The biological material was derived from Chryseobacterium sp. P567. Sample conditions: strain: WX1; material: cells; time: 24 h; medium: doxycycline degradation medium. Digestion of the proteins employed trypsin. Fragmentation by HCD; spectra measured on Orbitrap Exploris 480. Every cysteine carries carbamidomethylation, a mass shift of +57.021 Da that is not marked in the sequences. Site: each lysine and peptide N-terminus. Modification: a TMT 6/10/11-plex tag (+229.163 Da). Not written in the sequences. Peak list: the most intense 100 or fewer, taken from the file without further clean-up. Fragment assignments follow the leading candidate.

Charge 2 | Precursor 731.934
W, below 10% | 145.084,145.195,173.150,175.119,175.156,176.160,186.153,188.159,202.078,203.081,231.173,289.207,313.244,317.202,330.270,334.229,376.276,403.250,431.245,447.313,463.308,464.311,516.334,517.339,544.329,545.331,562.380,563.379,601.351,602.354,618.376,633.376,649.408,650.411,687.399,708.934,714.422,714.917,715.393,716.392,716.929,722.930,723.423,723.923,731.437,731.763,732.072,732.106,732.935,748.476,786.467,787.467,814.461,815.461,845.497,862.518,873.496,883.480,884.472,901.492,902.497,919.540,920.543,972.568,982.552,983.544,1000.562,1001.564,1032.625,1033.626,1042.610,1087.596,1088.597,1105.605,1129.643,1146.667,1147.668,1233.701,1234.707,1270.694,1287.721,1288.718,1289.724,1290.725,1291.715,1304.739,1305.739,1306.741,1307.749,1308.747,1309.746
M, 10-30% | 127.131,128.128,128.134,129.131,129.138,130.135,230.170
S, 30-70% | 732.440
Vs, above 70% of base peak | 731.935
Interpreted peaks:
  127.131 tag reporter
  128.128 tag reporter
  128.134 tag reporter
  129.131 tag reporter
  129.138 tag reporter
  130.135 tag reporter
  230.170 intact tag
  231.173 intact tag M+1
  289.207 a1
  317.202 b1
  376.276 y1
  403.250 a2
  431.245 b2
  463.308 y2
  464.311 y2 M+1
  516.334 a3
  517.339 a3 M+1
  544.329 b3
  545.331 b3 M+1
  562.380 y3
  563.379 y3 M+1
  601.351 b4
  602.354 b4 M+1
  649.408 y4
  650.411 y4 M+1
  687.399 a5
  715.393 b5
  716.392 b5 M+1
  722.930 p-H2O^2
  723.423 p-NH3^2
  723.923 p-NH3^2 M+1
  731.935 p^2
  732.440 p^2 M+1
  732.935 p^2 M+2
  748.476 y5
  786.467 a6
  787.467 a6 M+1
  814.461 b6
  815.461 b6 M+1
  845.497 y6-NH3
  862.518 y6
  873.496 a7
  883.480 b7-H2O
  884.472 b7-NH3
  901.492 b7
  902.497 b7 M+1
  919.540 y7
  920.543 y7 M+1
  972.568 a8
  982.552 b8-H2O
  983.544 b8-NH3
  1000.562 b8
  1001.564 b8 M+1
  1032.625 y8
  1033.626 y8 M+1
  1087.596 b9
  1088.597 b9 M+1
  1129.643 y9-NH3
  1146.667 y9
  1147.668 y9 M+1
Candidates:
1. SNLGNVSVSK	99%
Modifications: only the fixed ones
Calculated mass: 1461.8557 Da
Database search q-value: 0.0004
Measured neutral mass: 1461.853 Da
Order not fixed by the main ion series: none